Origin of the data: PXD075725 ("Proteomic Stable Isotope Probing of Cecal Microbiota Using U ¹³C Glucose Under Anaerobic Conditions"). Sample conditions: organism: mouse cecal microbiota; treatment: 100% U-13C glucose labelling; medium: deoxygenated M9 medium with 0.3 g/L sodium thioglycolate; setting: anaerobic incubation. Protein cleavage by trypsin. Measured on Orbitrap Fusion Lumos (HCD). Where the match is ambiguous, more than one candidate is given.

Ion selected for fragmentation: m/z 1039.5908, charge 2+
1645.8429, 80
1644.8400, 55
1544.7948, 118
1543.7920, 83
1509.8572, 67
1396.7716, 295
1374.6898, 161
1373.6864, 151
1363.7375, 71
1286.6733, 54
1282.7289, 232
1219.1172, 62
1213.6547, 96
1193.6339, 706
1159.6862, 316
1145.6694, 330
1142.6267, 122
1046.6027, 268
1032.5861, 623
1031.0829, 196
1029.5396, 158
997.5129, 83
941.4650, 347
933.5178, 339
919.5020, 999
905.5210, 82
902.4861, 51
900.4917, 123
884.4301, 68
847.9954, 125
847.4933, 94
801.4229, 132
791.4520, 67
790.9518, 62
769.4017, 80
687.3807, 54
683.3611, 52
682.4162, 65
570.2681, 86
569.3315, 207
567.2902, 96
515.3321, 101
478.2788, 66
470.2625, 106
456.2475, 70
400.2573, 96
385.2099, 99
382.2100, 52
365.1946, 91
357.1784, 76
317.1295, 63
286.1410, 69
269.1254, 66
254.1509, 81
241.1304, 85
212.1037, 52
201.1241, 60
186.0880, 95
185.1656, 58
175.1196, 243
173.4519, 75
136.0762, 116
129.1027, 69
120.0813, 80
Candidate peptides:
1) VLGDLAINHIIPAAITYQR, 0.99
Modified residues: none
Chemical formula: C95H156N26O26
Calculated mass: 2077.1684 Da
Precursor mass error: -0.7 ppm
Share of listed intensity explained: 56%
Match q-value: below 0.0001
Observed mass: 2077.167 Da
Fragment ions: imm Y 136.08; y1 175.12; a2 185.17; internal LGD 286.14; internal GDLA 357.18; internal INH 365.19; b4 385.21; internal INHI 478.28; y4 567.29; b6 569.33; b7 682.42; y14²⁺ 790.95; y14²⁺ iso1 791.45; y15²⁺ 847.49; y15²⁺ iso1 848.00; a9 905.52; y8 919.50; b9 933.52; precursor-NH3²⁺ 1031.08; y9 1032.59; b10 1046.60; y10 1145.67; b11 1159.69; y11 1282.73; y12 1396.77; y13 1509.86